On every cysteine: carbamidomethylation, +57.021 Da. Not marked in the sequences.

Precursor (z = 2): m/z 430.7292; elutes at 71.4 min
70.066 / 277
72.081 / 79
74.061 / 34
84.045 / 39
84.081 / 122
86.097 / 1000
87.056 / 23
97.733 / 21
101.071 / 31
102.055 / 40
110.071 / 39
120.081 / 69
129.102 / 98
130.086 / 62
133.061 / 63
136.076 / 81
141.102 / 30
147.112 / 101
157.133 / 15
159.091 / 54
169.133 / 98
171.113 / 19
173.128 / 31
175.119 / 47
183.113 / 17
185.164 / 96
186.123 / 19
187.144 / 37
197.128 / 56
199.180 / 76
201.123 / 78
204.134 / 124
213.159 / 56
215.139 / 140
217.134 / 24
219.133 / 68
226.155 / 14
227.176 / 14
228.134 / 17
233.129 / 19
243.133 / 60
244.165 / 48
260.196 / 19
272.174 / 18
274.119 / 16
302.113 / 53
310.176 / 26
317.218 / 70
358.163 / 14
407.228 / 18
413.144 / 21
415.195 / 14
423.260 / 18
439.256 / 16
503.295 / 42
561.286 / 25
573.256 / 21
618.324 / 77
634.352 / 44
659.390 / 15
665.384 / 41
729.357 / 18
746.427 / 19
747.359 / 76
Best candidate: LEDWLGK (99%)
Formula: C40H61N9O12 | Calculated monoisotopic mass: 859.4440 Da | Matched intensity: 55% | Backbone bonds with an ion: 6 of 6 | Measured neutral mass: 859.444 Da
Annotated peaks: 84.045 [imm(E-H2O)], 84.081 [imm(K-NH3)], 86.097 [imm(L/I)], 102.055 [imm(E)], 129.102 [y1-H2O], 130.086 [y1-NH3], 147.112 [y1], 159.091 [imm(W)], 171.113 [int LG], 186.123 [y2-H2O], 204.134 [y2], 215.139 [a2], 243.133 [b2], 274.119 [int DW-CO], 302.113 [int DW], 317.218 [y3], 358.163 [b3], 415.195 [int DWL], 503.295 [y4], 618.324 [y5], 729.357 [y6-H2O], 747.359 [y6]

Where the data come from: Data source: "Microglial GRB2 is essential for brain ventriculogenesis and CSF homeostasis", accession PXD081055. Organism: Mus musculus. The sample: material: whole brain; genotype: wild type (Grb2 fl/fl control). The sample was digested using trypsin. Instrument = Q Exactive Plus; fragmentation = HCD.